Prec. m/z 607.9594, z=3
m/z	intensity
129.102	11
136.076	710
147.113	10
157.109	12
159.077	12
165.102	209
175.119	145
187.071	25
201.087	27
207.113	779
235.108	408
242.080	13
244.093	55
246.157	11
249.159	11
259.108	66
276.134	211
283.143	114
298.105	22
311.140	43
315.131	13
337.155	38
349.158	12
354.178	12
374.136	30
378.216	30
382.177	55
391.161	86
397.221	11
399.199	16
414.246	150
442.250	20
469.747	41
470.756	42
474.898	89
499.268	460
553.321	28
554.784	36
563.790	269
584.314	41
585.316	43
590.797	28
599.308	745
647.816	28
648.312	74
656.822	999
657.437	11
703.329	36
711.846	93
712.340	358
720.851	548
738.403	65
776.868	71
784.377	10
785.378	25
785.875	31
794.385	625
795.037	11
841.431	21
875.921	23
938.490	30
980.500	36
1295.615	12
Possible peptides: {"AYFQDAEGGQGQRPAAR": "99%"}
Modifications: none | Elemental formula: C77H116N26O26 | Theoretical neutral mass: 1820.8554 Da | Share of listed intensity explained: 90% | Backbone bonds with an ion: 13 of 16 | Source protein: Phenylalanine--tRNA ligase beta subunit (pheT, Q1D6D9) | Residues: 588-604 | Organism: Myxococcus xanthus | Neutral mass: 1820.856 Da
Identified fragments: 656.822 (y13++) | 207.113 (a2) | 599.308 (y12++) | 136.076 (imm Y) | 794.385 (y15++) | 720.851 (y14++) | 499.268 (y10++) | 235.108 (b2) | 712.340 (y14-NH3++) | 563.790 (y11++) | 276.134 (int. FQ) | 414.246 (y4) | 175.119 (y1) | 283.143 (int. YF-CO) | 711.846 (y14-H2O++) | 391.161 (int. FQD) | 648.312 (y13-NH3++) | 738.403 (y7-NH3) | 244.093 (int. QD) | 382.177 (b3) | 311.140 (int. YF) | 470.756 (y9++) | 980.500 (y10-NH3) | 554.784 (y11-H2O++) | 785.875 (y15-NH3++) | 378.216 (y7++) | 590.797 (y12-NH3++) | 553.321 (y5-NH3) | 647.816 (y13-H2O++) | 201.087 (int. AE) | 785.378 (y15-H2O++) | 187.071 (int. DA) | 875.921 (y16++) | 442.250 (y8++) | 315.131 (int. QDA) | 159.077 (int. DA-CO) | 354.178 (a3) | 1295.615 (y13-NH3) | 157.109 (y1-H2O) | 397.221 (y4-NH3) | 246.157 (y2)

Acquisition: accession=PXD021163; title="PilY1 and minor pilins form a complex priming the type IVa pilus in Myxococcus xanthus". Origin (species): Myxococcus xanthus DK 1622. Sample conditions: strain: DK1622 derivative. The digest was prepared with trypsin. Instrument | Q Exactive.